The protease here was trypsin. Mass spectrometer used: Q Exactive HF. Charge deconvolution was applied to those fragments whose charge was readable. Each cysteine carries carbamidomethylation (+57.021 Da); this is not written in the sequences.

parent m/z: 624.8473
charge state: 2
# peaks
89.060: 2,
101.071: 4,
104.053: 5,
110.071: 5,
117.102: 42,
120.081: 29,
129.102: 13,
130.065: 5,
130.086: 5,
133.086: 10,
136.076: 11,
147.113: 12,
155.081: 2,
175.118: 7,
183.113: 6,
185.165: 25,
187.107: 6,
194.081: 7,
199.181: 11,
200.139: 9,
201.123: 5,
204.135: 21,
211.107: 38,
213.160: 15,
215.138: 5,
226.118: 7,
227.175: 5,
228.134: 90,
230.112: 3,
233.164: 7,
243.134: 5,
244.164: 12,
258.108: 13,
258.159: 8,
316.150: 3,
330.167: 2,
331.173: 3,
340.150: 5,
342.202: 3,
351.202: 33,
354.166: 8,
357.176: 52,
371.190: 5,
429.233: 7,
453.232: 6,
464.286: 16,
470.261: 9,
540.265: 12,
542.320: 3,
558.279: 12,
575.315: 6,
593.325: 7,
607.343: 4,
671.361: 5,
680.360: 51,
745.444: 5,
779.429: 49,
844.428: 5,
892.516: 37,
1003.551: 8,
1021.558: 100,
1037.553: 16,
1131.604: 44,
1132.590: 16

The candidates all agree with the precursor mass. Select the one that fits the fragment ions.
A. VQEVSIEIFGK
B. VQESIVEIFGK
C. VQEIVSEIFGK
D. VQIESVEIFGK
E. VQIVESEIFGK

The answer is C. Looking at matched b and y ions, we get 10 for A, 10 for B, 13 for C, 10 for D and 9 for E.

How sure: 0.99
Assigned peaks: y1+ = 147.113, y2+ = 204.135, y3+ = 351.202, y4+ = 464.286, y5+ = 593.325, y6+ = 680.360, y7+ = 779.429, y8+ = 892.516, y9+ = 1021.558, y10++ = 575.315, b2+ = 228.134, b3+ = 357.176, b4+ = 470.261, y1-H2O+ = 129.102, y1-NH3+ = 130.086, y2-NH3+ = 187.107, y9-H2O+ = 1003.551, y10-H2O+ = 1131.604, y10-NH3+ = 1132.590, b2-NH3+ = 211.107, b3-NH3+ = 340.150, b4-NH3+ = 453.232, a2+ = 200.139, internal IV-CO = 185.165, internal IV = 213.160, internal EI-CO = 215.138, internal QE-CO = 230.112, internal EI = 243.134, internal QE = 258.108, internal VSE = 316.150, internal SEI = 330.167, internal EIV = 342.202, internal QEI = 371.190, internal EIVS = 429.233, imm Q = 101.071, imm F = 120.081